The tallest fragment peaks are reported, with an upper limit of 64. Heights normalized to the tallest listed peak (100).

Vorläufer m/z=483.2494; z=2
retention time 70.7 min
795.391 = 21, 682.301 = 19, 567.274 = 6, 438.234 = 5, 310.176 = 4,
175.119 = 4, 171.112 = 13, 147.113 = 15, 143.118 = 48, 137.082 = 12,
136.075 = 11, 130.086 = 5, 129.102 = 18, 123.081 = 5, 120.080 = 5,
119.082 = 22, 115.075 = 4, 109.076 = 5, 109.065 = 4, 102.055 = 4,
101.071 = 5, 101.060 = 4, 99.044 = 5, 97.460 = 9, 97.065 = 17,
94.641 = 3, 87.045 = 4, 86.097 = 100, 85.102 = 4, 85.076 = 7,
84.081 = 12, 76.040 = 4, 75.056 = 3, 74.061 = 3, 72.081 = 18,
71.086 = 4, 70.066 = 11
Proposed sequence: GLLDEAGYK
Match confidence: 0.99
Error: -2.4 ppm
Protein's organism: Chlamydomonas reinhardtii
Measured neutral mass: 964.484 Da
Order taken from the database: G1-L2, A6-G7
Assigned peaks:
795.391 = 21 y7+, 682.301 = 19 y6+, 567.274 = 6 y5+, 438.234 = 5 y4+, 310.176 = 4 y2+,
175.119 = 4 unassigned, 171.112 = 13 b2+, 147.113 = 15 y1+, 143.118 = 48 a2+, 137.082 = 12 unassigned,
136.075 = 11 Imm-Y, 130.086 = 5 y1-NH3+, 129.102 = 18 y1-H2O+, 123.081 = 5 unassigned, 120.080 = 5 unassigned,
119.082 = 22 unassigned, 115.075 = 4 unassigned, 109.076 = 5 unassigned, 109.065 = 4 unassigned, 102.055 = 4 Imm-E,
101.071 = 5 unassigned, 101.060 = 4 unassigned, 99.044 = 5 unassigned, 97.460 = 9 unassigned, 97.065 = 17 unassigned,
94.641 = 3 unassigned, 87.045 = 4 unassigned, 86.097 = 100 Imm-L/I, 85.102 = 4 unassigned, 85.076 = 7 unassigned,
84.081 = 12 Imm-K-NH3, 76.040 = 4 unassigned, 75.056 = 3 unassigned, 74.061 = 3 unassigned, 72.081 = 18 unassigned,
71.086 = 4 unassigned, 70.066 = 11 unassigned

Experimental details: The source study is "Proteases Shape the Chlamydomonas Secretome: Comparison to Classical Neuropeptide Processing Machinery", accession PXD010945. The sample comes from Chlamydomonas reinhardtii. Soluble mating secretome separated by SDS-PAGE, gel slices in-gel digested with trypsin; nanoUPLC C18 reversed-phase, 3-35% acetonitrile gradient, Orbitrap Fusion DDA; Mascot search. Recorded for this sample: material: soluble secretome of mating gametes; extract: SDS-PAGE gel slice, tryptic digest. Peptides were produced with trypsin as the protease. Note that the instrument was Orbitrap Fusion.